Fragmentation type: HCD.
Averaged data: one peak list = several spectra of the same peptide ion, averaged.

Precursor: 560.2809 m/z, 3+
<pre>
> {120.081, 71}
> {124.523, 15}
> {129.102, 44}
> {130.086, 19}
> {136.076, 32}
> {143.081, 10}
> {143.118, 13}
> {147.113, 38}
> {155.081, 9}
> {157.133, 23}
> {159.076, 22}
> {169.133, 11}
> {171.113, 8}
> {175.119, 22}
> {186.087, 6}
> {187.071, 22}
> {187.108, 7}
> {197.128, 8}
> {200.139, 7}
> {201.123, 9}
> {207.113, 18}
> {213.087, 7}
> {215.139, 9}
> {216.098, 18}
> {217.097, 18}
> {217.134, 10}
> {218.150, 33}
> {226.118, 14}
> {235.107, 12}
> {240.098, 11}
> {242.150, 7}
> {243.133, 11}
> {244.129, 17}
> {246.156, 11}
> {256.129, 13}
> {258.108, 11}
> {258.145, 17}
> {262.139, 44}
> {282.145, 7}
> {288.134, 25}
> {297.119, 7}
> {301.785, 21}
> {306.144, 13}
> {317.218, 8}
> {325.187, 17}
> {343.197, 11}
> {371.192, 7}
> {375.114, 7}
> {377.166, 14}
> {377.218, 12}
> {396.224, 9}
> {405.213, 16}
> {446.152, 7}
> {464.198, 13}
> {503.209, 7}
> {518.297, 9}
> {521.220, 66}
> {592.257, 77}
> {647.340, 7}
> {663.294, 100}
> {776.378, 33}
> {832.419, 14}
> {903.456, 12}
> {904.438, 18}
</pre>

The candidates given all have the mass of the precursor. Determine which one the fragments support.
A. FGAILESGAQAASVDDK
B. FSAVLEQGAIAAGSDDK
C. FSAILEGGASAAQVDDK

Select B (FSAVLEQGAIAAGSDDK). Count the b and y ions that match: 5 for A, 16 for B and 6 for C.

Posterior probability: 99%
Peaks accounted for: y1 147.113, y2 262.139, y3 377.166, y4 464.198, y5 521.220, y6 592.257, y7 663.294, y8 776.378, y10 904.438, b2 235.107, b3 306.144, b4 405.213, b5 518.297, b6 647.340, b8 832.419, b9 903.456, y1-H2O 129.102, y1-NH3 130.086, y2-H2O 244.129, y5-H2O 503.209, b2-H2O 217.097, b3-H2O 288.134, a2 207.113, a4 377.218, int. AA 143.081, int. AV-CO 143.118, int. SA 159.076, int. AV 171.113, int. QG 186.087, int. LE-CO 215.139, int. AGS 216.098, int. EQ-H2O 240.098, int. GAI 242.150, int. LE 243.133, int. EQ 258.108, int. SAV 258.145, int. LEQ 371.192, int. GSDD 375.114, immonium F 120.081